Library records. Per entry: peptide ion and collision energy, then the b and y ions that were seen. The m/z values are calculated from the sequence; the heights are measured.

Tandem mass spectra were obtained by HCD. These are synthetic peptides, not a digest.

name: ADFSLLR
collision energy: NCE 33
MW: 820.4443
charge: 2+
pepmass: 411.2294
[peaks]
[175.119, 54] = y1
[187.071, 22] = b2
[288.203, 14] = y2
[401.287, 37] = y3
[488.319, 100] = y4
[635.388, 80] = y5
[750.414, 29] = y6
$$$$

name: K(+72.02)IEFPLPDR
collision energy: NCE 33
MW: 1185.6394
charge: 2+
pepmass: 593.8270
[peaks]
[175.119, 20] = y1
[290.146, 1] = y2
[299.171, 1] = y5(2+)
[314.207, 27] = b2
[372.706, 1] = y6(2+)
[387.199, 18] = y3
[443.250, 27] = b3
[500.283, 4] = y4
[590.318, 3] = b4
[597.336, 70] = y5
[687.371, 1] = b5
[744.404, 45] = y6
[873.446, 100] = y7
[986.531, 19] = y8
$$$$

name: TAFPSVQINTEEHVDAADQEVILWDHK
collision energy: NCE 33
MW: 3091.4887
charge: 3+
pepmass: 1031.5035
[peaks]
[147.113, 30] = y1
[173.092, 99] = b2
[284.172, 100] = y2
[320.160, 21] = b3
[399.199, 34] = y3
[585.278, 48] = y4
[698.362, 64] = y5
[811.446, 38] = y6
[888.439, 18] = y15(2+)
[910.515, 19] = y7
[1039.557, 15] = y8
[1125.027, 23] = y19(2+)
[1167.616, 22] = y9
[1181.569, 26] = y20(2+)
[1245.598, 25] = y21(2+)
[1282.643, 26] = y10
[1338.649, 17] = y23(2+)
[1353.680, 18] = y11
[1387.175, 34] = y24(2+)
[1424.717, 32] = y12
[1539.744, 47] = y13
[1638.812, 19] = y14
$$$$

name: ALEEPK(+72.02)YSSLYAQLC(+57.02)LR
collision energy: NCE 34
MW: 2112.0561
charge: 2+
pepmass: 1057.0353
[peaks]
[175.119, 100] = y1
[185.128, 58] = b2
[288.203, 29] = y2
[314.171, 62] = b3
$$$$

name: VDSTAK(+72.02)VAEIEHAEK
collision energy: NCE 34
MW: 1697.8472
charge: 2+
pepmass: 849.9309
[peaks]
[147.113, 12] = y1
[215.103, 29] = b2
[276.155, 7] = y2
[302.135, 9] = b3
[347.193, 18] = y3
[403.182, 5] = b4
[428.214, 3] = y7(2+)
[474.219, 10] = b5
[484.251, 52] = y4
[613.294, 24] = y5
[648.843, 2] = y11(2+)
[674.336, 10] = b6
[726.378, 17] = y6
[773.404, 2] = b7
[855.421, 26] = y7
[926.458, 100] = y8
[1025.526, 80] = y9
[1225.642, 46] = y10
[1296.679, 27] = y11
[1352.669, 2] = b12
[1397.727, 6] = y12
[1484.759, 5] = y13
$$$$

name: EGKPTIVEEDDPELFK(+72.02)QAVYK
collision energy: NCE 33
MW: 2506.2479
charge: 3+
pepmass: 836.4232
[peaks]
[147.113, 31] = y1
[310.176, 71] = y2
[315.166, 5] = b3
[404.732, 6] = y6(2+)
[409.245, 23] = y3
[412.219, 5] = b4
[478.266, 16] = y7(2+)
[480.282, 33] = y4
[513.267, 6] = b5
[534.808, 9] = y8(2+)
[608.340, 67] = y5
[626.351, 28] = b6
[647.856, 38] = y10(2+)
[725.419, 27] = b7
[808.456, 60] = y6
[854.462, 17] = b8
[955.525, 100] = y7
[983.504, 8] = b9
[1068.609, 47] = y8
[1098.531, 13] = b10
[1099.547, 5] = b19(2+)
[1197.651, 21] = y9
[1213.558, 54] = b11
[1294.704, 36] = y10
[1439.654, 16] = b13
[1524.758, 5] = y12
[1552.738, 4] = b14
[1699.806, 5] = b15
$$$$

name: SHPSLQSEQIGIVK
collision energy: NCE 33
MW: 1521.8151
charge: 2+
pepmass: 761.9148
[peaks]
[147.113, 20] = y1
[225.098, 100] = b2
[246.181, 14] = y2
[359.265, 2] = y3
[409.183, 6] = b4
[416.287, 10] = y4
[497.733, 2] = b9(2+)
[522.267, 2] = b5
[529.371, 5] = y5
[649.869, 21] = y12(2+)
[650.326, 2] = b6
[657.429, 5] = y6
[718.399, 3] = y13(2+)
[786.472, 3] = y7
[866.400, 4] = b8
[873.504, 13] = y8
[994.459, 5] = b9
[1001.563, 9] = y9
[1107.543, 4] = b10
[1114.647, 7] = y10
[1164.564, 8] = b11
[1201.679, 11] = y11
[1277.648, 3] = b12
[1298.731, 77] = y12
$$$$

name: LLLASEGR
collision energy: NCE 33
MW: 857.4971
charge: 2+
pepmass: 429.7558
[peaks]
[175.119, 28] = y1
[227.175, 20] = b2
[232.140, 11] = y2
[361.183, 2] = y3
[448.215, 12] = y4
[519.252, 29] = y5
[632.336, 100] = y6
[745.420, 18] = y7
$$$$

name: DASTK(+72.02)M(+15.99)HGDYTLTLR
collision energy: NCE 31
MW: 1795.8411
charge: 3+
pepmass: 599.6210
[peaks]
[175.119, 83] = y1
[187.071, 100] = b2
[251.671, 2] = y4(2+)
[274.103, 6] = b3
[288.137, 16] = b5(2+)
[288.203, 10] = y2
[302.195, 1] = y5(2+)
[375.151, 3] = b4
[383.727, 2] = y6(2+)
[389.251, 29] = y3
[430.184, 7] = b7(2+)
[502.335, 22] = y4
[516.209, 4] = b9(2+)
[538.280, 23] = y9(2+)
[575.267, 10] = b5
[603.382, 36] = y5
[611.798, 14] = y10(2+)
[648.264, 1] = b11(2+)
[711.856, 22] = y11(2+)
[762.380, 52] = y12(2+)
[766.446, 21] = y6
[805.896, 60] = y13(2+)
[841.414, 3] = y14(2+)
[881.473, 9] = y7
[916.383, 2] = b8
[938.494, 26] = y8
[1075.553, 23] = y9
[1222.589, 8] = y10
$$$$

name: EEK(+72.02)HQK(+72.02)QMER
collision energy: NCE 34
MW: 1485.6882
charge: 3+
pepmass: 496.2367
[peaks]
[175.119, 58] = y1
[218.105, 2] = y3(2+)
[259.092, 3] = b2
[282.134, 1] = y4(2+)
[304.162, 35] = y2
[382.192, 2] = y5(2+)
[435.202, 100] = y3
[446.221, 2] = y6(2+)
[459.209, 2] = b3
[514.751, 48] = y7(2+)
[563.261, 82] = y4
[614.809, 21] = y8(2+)
[679.330, 8] = y9(2+)
[763.377, 30] = y5
[891.435, 35] = y6
[1028.494, 6] = y7
$$$$